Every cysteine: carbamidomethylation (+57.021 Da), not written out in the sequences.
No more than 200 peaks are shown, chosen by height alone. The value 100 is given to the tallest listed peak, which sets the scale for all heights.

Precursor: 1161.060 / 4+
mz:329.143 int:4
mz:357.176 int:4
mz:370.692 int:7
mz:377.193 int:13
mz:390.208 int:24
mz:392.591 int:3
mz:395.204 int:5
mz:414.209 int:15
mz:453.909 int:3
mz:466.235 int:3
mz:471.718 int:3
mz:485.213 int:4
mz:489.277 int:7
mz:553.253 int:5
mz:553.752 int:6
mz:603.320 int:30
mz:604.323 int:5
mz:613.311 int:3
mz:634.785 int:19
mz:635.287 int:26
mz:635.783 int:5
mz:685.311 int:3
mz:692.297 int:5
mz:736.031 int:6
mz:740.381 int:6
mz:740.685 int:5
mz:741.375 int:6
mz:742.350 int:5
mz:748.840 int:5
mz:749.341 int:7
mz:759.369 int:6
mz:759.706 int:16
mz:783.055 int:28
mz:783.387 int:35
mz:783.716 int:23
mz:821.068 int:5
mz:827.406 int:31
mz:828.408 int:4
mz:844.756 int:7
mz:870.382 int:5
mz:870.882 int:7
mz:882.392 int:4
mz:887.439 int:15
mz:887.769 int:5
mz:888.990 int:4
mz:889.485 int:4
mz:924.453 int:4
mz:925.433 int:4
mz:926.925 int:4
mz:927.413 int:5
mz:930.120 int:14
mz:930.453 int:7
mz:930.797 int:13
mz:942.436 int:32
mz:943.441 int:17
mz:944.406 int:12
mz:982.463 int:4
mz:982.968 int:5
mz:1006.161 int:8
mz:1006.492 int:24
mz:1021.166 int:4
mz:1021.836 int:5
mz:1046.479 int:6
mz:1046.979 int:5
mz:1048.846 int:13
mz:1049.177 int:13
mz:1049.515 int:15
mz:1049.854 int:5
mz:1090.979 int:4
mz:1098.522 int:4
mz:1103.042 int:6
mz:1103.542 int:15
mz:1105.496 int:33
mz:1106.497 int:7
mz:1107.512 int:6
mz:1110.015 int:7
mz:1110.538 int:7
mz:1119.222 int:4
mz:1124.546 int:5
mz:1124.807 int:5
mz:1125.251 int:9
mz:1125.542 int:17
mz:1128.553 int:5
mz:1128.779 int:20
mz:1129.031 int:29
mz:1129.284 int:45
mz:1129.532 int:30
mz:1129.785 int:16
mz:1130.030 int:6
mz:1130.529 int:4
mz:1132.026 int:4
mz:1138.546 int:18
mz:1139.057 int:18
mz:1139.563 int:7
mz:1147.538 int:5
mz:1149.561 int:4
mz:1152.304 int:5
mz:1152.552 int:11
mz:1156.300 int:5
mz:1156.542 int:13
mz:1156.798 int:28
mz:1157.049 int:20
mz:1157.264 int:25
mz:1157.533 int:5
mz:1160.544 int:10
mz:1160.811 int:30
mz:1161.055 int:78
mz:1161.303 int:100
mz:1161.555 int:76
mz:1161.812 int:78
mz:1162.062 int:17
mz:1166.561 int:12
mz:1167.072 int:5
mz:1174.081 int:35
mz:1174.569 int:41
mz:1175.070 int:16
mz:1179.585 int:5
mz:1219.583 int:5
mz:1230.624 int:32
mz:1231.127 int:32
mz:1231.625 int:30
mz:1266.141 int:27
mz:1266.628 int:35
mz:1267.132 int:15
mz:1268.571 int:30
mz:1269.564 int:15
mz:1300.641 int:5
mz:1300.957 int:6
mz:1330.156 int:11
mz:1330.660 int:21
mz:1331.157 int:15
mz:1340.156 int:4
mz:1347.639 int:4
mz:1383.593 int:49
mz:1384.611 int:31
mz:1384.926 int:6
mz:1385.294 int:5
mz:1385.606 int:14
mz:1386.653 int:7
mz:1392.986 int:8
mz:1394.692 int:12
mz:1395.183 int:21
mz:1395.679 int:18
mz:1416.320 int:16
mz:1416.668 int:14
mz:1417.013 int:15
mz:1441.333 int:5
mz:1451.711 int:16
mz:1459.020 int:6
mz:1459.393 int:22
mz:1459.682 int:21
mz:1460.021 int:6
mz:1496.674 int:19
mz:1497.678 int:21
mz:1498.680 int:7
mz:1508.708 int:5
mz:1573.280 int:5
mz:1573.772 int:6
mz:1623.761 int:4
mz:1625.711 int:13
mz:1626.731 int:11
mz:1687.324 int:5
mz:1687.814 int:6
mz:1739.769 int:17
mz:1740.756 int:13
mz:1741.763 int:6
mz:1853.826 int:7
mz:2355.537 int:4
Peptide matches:
* KHEAFESDLAAHQDRVEQIAAIAQELNELDYYDSHNVNTR with an M+1 precursor (0.90)
Calculated monoisotopic mass: 4639.1964 Da; Cleavages seen: 29 of 39; From protein: Alpha-actinin-4 (ACTN4, O43707); Taxon: Homo sapiens; Neutral mass: 4640.211 Da (M+1 peak)
Peak labels: 329.14 is internal-AQE | 357.18 is internal-VEQ | 370.69 is y6^2+ | 377.19 is b3-H2O | 390.21 is y3 | 395.20 is b3 | 414.21 is y7^2+ | 466.24 is b4 | 471.72 is y8^2+ | 485.21 is internal-HEAF | 489.28 is y4 | 553.25 is y9^2+ | 553.75 is y9^2+ isotope | 603.32 is y5 | 604.32 is y5 isotope | 613.31 is b5 | 634.79 is y10^2+ | 635.29 is y10^2+ isotope | 635.78 is y10^2+ 2nd isotope | 692.30 is y11^2+ | 740.38 is y6 | 742.35 is b6 | 748.84 is y12^2+ | 749.34 is y12^2+ isotope | 759.37 is b20^3+ | 759.71 is b20^3+ isotope | 783.06 is b21^3+ | 783.39 is b21^3+ isotope | 783.72 is b21^3+ 2nd isotope | 827.41 is y7 | 828.41 is y7 isotope | 870.38 is y14^2+ | 870.88 is y14^2+ isotope | 926.93 is y15^2+ | 930.12 is b25^3+ | 930.45 is b25^3+ isotope | 942.44 is y8 | 943.44 is y8 isotope | 944.41 is b8 | 982.46 is b17^2+ | 982.97 is b17^2+ isotope | 1021.17 is y26^3+ | 1046.48 is b18^2+ | 1046.98 is b18^2+ isotope | 1048.85 is b28^3+ | 1049.18 is b28^3+ isotope | 1049.52 is b28^3+ 2nd isotope | 1049.85 is b28^3+ 3rd isotope | 1090.98 is y18^2+ | 1103.04 is b19^2+ | 1103.54 is b19^2+ isotope | 1105.50 is y9 | 1106.50 is y9 isotope | 1110.54 is b10-H2O | 1128.78 is y39^4+ | 1129.03 is y39^4+ isotope | 1129.28 is y39^4+ 2nd isotope | 1129.53 is y39^4+ 3rd isotope | 1138.55 is b20^2+ | 1139.06 is b20^2+ isotope | 1139.56 is b20^2+ 2nd isotope | 1147.54 is y19^2+ | 1156.30 is p-H2O^4+ | 1156.54 is p-NH3^4+ | 1156.80 is p-NH3^4+ isotope | 1157.05 is p-NH3^4+ 2nd isotope | 1160.81 is p^4+ | 1161.06 is p^4+ isotope | 1161.30 is p^4+ 2nd isotope | 1161.56 is p^4+ 3rd isotope | 1174.08 is b21^2+ | 1230.62 is b22^2+ | 1231.13 is b22^2+ isotope | 1231.63 is b22^2+ 2nd isotope | 1266.14 is b23^2+ | 1268.57 is y10 | 1269.56 is y10 isotope | 1300.96 is b34^3+ | 1330.16 is b24^2+ | 1330.66 is b24^2+ isotope | 1331.16 is b24^2+ 2nd isotope | 1383.59 is y11 | 1394.69 is b25^2+ | 1395.18 is b25^2+ isotope | 1395.68 is b25^2+ 2nd isotope | 1459.02 is y38^3+ | 1496.67 is y12 | 1497.68 is y12 isotope | 1498.68 is y12 2nd isotope | 1625.71 is y13 | 1739.77 is y14

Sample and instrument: The material is from Homo sapiens. Recorded for this sample: material: saphenous vein tissue; clinical group: varicose vein; extract: 0.5 M NaCl extract. The enzyme used for digestion was trypsin. Note that fragmentation was by HCD.